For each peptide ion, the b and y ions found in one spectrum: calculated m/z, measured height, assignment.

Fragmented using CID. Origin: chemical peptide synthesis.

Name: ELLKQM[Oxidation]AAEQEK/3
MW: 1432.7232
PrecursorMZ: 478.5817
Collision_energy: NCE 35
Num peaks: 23
147.113 14 y1
243.134 29 b2
267.132 11 y4^2
276.155 26 y2
302.650 67 y5^2
306.689 5 b5^2
338.169 366 y6^2
380.207 2 b6^2
404.214 86 y3
411.687 106 y7^2
451.244 346 b8^2
475.716 100 y8^2
484.313 2 b4
533.257 506 y4
539.763 999 y9^2
596.306 220 y10^2
604.294 420 y5
612.372 5 b5
644.316 14 b11^2
652.848 10 y11^2
675.331 181 y6
759.407 2 b6
822.366 3 y7

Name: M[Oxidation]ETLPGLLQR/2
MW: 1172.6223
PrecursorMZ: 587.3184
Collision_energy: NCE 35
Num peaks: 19
175.119 10 y1
277.085 134 b2
303.178 43 y2
342.214 28 y6^2
378.133 107 b3
398.756 11 y7^2
416.262 126 y3
449.279 2 y8^2
491.217 182 b4
513.801 3 y9^2
529.346 12 y4
645.291 4 b6
683.420 999 y6
758.375 73 b7
796.504 135 y7
871.459 37 b8
897.552 168 y8
999.518 28 b9
1026.594 8 y9

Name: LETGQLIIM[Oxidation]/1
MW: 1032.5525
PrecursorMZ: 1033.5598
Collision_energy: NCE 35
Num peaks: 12
344.182 10 b3
392.221 12 y3
401.203 8 b4
505.305 129 y4
529.262 82 b5
633.364 28 y5
642.346 366 b6
690.385 62 y6
755.430 981 b7
791.433 287 y7
868.514 999 b8
920.476 21 y8

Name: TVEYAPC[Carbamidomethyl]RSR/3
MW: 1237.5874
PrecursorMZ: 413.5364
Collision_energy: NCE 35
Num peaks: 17
175.119 5 y1
201.123 147 b2
262.151 1 y2
330.166 15 b3
338.171 20 y5^2
373.690 22 y6^2
418.252 1 y3
455.222 111 y7^2
489.229 11 b8^2
493.229 4 b4
519.743 999 y8^2
532.745 5 b9^2
564.266 5 b5
569.277 33 y9^2
578.283 1 y4
675.336 1 y5
821.350 1 b7

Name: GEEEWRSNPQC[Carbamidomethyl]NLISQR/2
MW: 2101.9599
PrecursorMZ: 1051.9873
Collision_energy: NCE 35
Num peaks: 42
303.178 4 y2
316.114 1 b3
390.210 50 y3
445.157 9 b4
494.710 4 b8^2
503.294 32 y4
543.236 2 b9^2
558.285 9 y9^2
607.265 4 b10^2
615.306 3 y10^2
616.378 32 y5
631.236 22 b5
687.281 5 b11^2
730.421 54 y6
736.873 48 y12^2
744.302 20 b12^2
787.337 96 b6
800.844 28 b13^2
829.913 999 y13^2
857.386 26 b14^2
874.369 47 b7
890.451 90 y7
894.434 380 y14^2
900.902 9 b15^2
958.955 681 y15^2
988.412 271 b8
1018.510 36 y8
1023.477 30 y16^2
1085.465 15 b9
1115.563 480 y9
1213.523 76 b10
1229.606 145 y10
1316.638 291 y11
1373.554 32 b11
1472.739 2 y12
1487.597 50 b12
1600.681 64 b13
1658.818 1 y13
1713.765 126 b14
1800.797 27 b15
1916.903 1 y15
1928.856 103 b16

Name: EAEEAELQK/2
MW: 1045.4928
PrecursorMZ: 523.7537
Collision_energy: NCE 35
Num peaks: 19
147.113 7 y1
201.087 50 b2
259.153 195 y4^2
275.171 143 y2
330.130 175 b3
359.193 11 y6^2
388.255 491 y3
423.714 167 y7^2
459.172 60 b4
459.232 60 y8^2
517.298 961 y4
530.209 9 b5
588.335 999 y5
659.252 33 b6
717.378 475 y6
772.336 23 b7
846.420 184 y7
900.395 65 b8
917.457 7 y8